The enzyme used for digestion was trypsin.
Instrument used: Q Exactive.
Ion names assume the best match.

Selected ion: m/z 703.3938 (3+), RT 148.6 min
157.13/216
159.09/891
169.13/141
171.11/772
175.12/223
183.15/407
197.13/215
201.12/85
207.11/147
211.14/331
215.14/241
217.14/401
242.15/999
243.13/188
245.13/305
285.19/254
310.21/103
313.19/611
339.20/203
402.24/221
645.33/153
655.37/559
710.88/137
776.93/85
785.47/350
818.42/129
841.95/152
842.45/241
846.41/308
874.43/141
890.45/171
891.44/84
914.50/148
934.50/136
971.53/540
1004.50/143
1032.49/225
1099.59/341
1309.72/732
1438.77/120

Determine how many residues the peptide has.
Peptide length = 21 residues.

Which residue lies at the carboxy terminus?
Lysine (K).

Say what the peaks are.
y4 402.24; y8 785.47; y9 914.50; y10 971.53; y11 1099.59; y13 1309.72; y13^2 655.37; y14 1438.77; y16^2 841.95; b2 171.11; b3 242.15; b4 313.19; y14-18^2 710.88; a4 285.19; internal-PL-28 183.15; internal-PL 211.14; internal-LE-28 215.14; internal-IM-28 217.14; internal-LE 243.13; internal-IM 245.13; internal-PLQ 339.20; y16^2+i 842.45

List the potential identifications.
GLAAIMLEPLQGEGGIRPGTK, 0.90

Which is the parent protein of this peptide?
acetylornithine transaminase (THAPSDRAFT_270136, B8CGH5, Thalassiosira pseudonana), residues 259 to 279.